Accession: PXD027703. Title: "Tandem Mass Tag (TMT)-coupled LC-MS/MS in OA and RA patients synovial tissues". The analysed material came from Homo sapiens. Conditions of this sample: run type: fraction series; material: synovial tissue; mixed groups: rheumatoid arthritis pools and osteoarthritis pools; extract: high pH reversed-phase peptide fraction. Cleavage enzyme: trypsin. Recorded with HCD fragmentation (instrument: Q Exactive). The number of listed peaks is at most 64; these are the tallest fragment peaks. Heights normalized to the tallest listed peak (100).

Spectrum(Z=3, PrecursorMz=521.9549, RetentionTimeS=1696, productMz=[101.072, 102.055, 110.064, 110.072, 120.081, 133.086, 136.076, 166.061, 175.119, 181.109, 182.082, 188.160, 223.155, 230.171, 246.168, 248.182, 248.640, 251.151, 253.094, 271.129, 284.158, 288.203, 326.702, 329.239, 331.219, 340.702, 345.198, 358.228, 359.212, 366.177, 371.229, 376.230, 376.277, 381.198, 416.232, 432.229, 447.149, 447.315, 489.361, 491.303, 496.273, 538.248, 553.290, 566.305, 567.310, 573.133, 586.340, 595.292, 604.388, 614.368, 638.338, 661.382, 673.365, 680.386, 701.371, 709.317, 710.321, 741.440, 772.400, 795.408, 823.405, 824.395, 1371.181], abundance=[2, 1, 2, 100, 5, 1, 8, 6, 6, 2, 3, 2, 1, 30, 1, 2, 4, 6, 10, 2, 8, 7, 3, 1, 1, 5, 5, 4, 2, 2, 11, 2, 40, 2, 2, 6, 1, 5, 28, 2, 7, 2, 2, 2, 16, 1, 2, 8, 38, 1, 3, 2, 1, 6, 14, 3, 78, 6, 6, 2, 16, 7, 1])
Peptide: (tmt)-DSYDLHDLK(tmt) (confidence 0.99)
PTMs: a TMT 6/10/11-plex tag on the N-terminus and a TMT 6/10/11-plex tag on K9; Elemental formula: C64[13C]8H112N14[15N]2O22; Monoisotopic mass: 1562.8346 Da; Bond coverage: 8 of 8; Protein match: Apolipoprotein B-100 (APOB, P04114); Residues: 2187-2195; Observed mass: 1562.843 Da; Stretches of unproven order: none
Peaks accounted for: y1+ (376.277), y2+ (489.361), y3+ (604.388), y4+ (741.440), y4++ (371.229), b1+ (345.198), b2+ (432.229), b3+ (595.292), b4+ (710.321), b5+ (823.405), b7++ (538.248), a5+ (795.408), internal LH-CO (223.155), internal LH (251.151), internal HD (253.094), internal DLH (366.177), imm H (110.072), imm Y (136.076), whole tag (230.171)